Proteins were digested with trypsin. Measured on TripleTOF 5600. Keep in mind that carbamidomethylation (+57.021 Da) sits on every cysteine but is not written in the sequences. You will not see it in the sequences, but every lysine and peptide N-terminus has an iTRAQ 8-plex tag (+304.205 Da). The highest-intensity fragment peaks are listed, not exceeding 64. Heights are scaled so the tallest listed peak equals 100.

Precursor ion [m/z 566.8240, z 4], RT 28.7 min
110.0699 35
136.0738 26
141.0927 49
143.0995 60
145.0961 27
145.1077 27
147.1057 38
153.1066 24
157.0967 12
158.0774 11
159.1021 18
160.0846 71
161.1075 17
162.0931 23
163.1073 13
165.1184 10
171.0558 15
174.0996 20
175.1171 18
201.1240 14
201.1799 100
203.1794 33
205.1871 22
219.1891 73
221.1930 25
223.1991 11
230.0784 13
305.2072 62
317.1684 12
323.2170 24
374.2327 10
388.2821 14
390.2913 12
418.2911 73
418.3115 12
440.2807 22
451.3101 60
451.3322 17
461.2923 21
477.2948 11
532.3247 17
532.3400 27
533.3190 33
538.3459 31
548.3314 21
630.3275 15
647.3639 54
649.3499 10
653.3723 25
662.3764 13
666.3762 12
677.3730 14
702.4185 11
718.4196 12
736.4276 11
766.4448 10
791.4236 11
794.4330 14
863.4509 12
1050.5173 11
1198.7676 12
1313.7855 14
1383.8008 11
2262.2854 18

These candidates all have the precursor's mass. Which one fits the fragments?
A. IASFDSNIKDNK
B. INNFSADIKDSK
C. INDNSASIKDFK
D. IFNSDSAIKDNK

Choose B, INNFSADIKDSK. b and y ions with a match: 2 for A, 8 for B, 4 for C and 3 for D.

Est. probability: 99%
Peak labels:
418.2911: b1
451.3101: y1
538.3459: y2
532.3400: b2
653.3723: y3
1313.7855: y6
390.2913: a1
1198.7676: y5
863.4509: b5-NH3
736.4276: y8 2+